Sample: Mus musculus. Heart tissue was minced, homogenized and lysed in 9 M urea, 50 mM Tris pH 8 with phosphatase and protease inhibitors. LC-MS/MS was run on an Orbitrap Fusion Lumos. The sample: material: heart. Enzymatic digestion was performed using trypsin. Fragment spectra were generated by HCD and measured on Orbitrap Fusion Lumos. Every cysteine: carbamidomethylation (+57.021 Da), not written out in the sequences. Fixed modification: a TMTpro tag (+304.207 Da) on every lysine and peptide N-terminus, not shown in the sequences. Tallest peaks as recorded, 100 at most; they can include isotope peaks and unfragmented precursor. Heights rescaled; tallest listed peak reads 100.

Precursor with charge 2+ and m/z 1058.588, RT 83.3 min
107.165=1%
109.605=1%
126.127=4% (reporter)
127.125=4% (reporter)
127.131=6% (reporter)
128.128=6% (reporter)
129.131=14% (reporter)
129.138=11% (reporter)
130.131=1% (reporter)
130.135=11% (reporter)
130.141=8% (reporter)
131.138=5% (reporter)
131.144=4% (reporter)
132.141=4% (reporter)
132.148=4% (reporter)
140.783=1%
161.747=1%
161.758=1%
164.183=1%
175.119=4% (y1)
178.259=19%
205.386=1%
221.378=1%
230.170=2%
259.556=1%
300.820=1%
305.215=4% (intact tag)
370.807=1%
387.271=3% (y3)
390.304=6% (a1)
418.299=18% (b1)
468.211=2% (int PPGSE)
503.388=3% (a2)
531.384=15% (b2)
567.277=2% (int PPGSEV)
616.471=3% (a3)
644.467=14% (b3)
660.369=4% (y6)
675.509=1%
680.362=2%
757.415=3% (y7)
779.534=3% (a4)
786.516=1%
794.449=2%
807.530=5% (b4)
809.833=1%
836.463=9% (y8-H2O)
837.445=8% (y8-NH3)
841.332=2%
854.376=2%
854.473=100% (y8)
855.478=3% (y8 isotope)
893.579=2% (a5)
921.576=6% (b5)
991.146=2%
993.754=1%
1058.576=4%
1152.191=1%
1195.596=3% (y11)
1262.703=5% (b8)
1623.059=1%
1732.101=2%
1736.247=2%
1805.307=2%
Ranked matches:
1. LLIYNPEDPPGSEVLR	0.99
PTMs: only the fixed ones
Calculated monoisotopic mass: 2115.1537 Da
Explained intensity: 84%
Source protein: Serum paraoxonase/lactonase 3 (Pon3, Q62087)
Position in protein: 290-305
Residues the ladder does not order: P6-D8, G11-E13, V14-L15